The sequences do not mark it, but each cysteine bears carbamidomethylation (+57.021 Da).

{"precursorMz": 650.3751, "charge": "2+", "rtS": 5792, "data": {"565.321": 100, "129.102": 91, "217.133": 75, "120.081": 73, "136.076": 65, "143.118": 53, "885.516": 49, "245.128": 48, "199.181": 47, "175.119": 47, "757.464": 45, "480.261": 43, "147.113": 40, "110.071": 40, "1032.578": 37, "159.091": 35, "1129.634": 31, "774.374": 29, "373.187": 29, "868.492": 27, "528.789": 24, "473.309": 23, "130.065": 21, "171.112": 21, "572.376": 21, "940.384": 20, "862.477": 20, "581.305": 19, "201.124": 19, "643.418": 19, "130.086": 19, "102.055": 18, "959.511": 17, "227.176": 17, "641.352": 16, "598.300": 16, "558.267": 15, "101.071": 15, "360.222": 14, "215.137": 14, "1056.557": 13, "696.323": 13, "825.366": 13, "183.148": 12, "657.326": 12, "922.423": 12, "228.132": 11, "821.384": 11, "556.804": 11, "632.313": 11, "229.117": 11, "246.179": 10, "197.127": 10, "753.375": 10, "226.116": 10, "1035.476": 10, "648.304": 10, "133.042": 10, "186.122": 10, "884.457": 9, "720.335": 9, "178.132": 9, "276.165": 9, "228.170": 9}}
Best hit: AVPFQNAVLNVK (99%)
Elemental formula: C60H98N16O16; Bond coverage: 10 of 11; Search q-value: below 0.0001; Taxon: Mus musculus; Order not fixed by the main ion series: A1-V2
Labelled peaks:
147.113,y1
246.179,y2
360.222,y3
473.309,y4
572.376,y5
643.418,y6
757.464,y7
885.516,y8
1032.578,y9
1129.634,y10
565.321,y10 2+
171.112,b2
657.326,b6
129.102,y1-H2O
130.086,y1-NH3
228.170,y2-H2O
868.492,y8-NH3
556.804,y10-NH3 2+
143.118,a2
373.187,int PFQ
558.267,int PFQNA
101.071,imm Q
120.081,imm F

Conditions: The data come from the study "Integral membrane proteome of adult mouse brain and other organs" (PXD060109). Sample origin: Mus musculus. Conditions of this sample: genotype: wild type; material: spleen; extract: integral membrane fraction (carbonate-extracted); time: adult. The protease used was trypsin.